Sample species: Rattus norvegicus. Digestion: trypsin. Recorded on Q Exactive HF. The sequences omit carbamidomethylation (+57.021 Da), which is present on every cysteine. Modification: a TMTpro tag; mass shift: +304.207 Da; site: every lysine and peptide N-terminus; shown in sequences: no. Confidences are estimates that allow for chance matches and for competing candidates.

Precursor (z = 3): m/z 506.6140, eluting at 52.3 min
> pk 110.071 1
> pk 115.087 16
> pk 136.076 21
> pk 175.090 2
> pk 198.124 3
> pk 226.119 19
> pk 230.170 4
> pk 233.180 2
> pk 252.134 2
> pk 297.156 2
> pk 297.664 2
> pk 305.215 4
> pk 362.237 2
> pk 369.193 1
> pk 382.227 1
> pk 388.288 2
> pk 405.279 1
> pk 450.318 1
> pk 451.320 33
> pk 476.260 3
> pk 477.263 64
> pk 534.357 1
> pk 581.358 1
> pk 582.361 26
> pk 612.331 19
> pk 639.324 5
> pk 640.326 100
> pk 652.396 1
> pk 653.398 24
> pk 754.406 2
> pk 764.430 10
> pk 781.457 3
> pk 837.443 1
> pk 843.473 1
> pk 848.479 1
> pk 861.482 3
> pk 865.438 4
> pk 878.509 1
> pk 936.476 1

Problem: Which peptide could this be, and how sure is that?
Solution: GDYPQAMK
Chance of being right: 99%

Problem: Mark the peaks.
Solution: imm. Y at 136.08; internal PQ-CO at 198.12; internal PQ at 226.12; internal PQA at 297.16; tag ion at 305.22; b1 at 362.24; y1 at 451.32; b2 at 477.26; y2 at 582.36; a3 at 612.33; b3 at 640.33; y3 at 653.40; y4-NH3 at 764.43; y4 at 781.46; a5 at 837.44; y5-NH3 at 861.48; b5 at 865.44; y5 at 878.51; b6 at 936.48

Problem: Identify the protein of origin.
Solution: Stress-induced-phosphoprotein 1 (Stip1, O35814), residues 374 to 381.

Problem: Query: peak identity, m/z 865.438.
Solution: The peak at m/z 865.438 is assigned to b5, which represents the first 5 residues (GDYPQ), charge 1+.